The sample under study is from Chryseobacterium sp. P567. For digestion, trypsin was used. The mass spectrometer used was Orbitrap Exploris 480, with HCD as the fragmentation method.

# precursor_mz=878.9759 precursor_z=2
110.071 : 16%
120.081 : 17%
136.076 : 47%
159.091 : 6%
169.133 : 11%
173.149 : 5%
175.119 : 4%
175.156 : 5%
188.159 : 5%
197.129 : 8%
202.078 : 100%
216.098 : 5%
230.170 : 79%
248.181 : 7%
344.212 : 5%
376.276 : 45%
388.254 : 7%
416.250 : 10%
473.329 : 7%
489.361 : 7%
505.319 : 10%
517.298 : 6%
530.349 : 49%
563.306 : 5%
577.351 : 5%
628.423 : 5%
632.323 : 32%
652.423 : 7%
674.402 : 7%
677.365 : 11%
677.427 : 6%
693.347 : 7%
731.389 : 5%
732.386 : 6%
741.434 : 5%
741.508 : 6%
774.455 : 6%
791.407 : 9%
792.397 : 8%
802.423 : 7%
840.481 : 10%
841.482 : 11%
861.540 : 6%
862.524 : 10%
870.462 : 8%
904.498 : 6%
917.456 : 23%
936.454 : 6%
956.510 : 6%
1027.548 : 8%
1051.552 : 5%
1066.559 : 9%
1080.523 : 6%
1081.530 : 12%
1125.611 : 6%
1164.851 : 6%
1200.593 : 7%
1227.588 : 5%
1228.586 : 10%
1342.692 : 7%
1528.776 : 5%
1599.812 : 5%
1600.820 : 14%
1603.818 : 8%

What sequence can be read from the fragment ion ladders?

For precursor m/z 878.9759 and charge 2+: neutral mass 1755.937 Da.

y ladder as read from the C-terminus, with water plus a proton (19.018) as the base:
y1 376.276: +357.258 = K(+229.16)
y3 530.349: +154.073 = a gap (could be G + P, in either order)
y4 677.427: +147.078 = F
y5 840.481: +163.054 = Y
y 1125.611: +285.130 = a gap (could be E + R, or V + W, in either order)
Step from the final y ion to the whole peptide (MH+): 631.33 = unidentified residues

Start at 1.007 (a proton) and follow the b series from the N-terminus:
b1 416.250: +415.243 = W with the terminal +229.16
b2 517.298: +101.048 = T
b3 632.323: +115.025 = D
b4 731.389: +99.066 = V
b5 802.423: +71.034 = A
b6 917.456: +115.033 = D
b7 1080.523: +163.067 = Y
b8 1227.588: +147.065 = F
Last b -> MH+ - H2O (whole peptide): 511.35 = unidentified residues

Result: (+229.16)-WTDVADYF<154.073>K(+229.16), incomplete where a mass is shown.

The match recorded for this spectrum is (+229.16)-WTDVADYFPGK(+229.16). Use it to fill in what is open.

PG weighs 154.074, for the gap of 154.073.
Its calculated mass is 1755.924 Da, and the precursor gives 1755.937.

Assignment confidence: fairly confident, 90%
Fragment matches: {"immonium F": 120.08, "immonium Y": 136.08, "immonium W": 159.09, "cleaved tag": 230.17, "y1+": 376.28, "a1+": 388.25, "b1+": 416.25, "b2+": 517.30, "y3+": 530.35, "y8++": 563.31, "b3+": 632.32, "y4+": 677.43, "b4+": 731.39, "b5+": 802.42, "y5+": 840.48, "parent-NH3++": 870.46, "b6+": 917.46, "b7+": 1080.52, "y8+": 1125.61, "b8+": 1227.59}